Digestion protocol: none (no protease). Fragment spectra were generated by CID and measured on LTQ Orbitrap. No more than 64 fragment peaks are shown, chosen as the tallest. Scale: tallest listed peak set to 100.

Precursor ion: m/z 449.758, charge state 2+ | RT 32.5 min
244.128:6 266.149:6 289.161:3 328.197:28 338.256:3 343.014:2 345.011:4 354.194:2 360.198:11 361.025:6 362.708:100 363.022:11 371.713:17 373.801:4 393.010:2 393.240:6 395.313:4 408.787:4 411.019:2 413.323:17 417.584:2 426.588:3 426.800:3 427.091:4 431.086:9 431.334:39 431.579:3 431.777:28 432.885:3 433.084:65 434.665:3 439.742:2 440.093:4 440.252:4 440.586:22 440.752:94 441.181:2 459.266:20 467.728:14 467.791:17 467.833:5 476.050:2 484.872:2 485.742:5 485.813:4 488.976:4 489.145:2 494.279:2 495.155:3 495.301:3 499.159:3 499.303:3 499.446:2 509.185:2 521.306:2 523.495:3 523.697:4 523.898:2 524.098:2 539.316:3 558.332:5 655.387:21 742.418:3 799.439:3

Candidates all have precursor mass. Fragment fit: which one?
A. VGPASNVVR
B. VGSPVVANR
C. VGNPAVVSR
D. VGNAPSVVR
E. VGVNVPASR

Candidate B: VGSPVVANR. The matched b and y ions number 3 for A, 12 for B, 3 for C, 3 for D and 3 for E.

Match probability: 99%
Peak identities: y2 (289.161), y3 (360.198), y4 (459.266), y5 (558.332), y6 (655.387), y6^2+ (328.197), y7 (742.418), y7^2+ (371.713), y8 (799.439), b3 (244.128), b5 (440.252), b6 (539.316), y7-H2O^2+ (362.708), b6-H2O (521.306), precursor-H2O^2+ (440.752)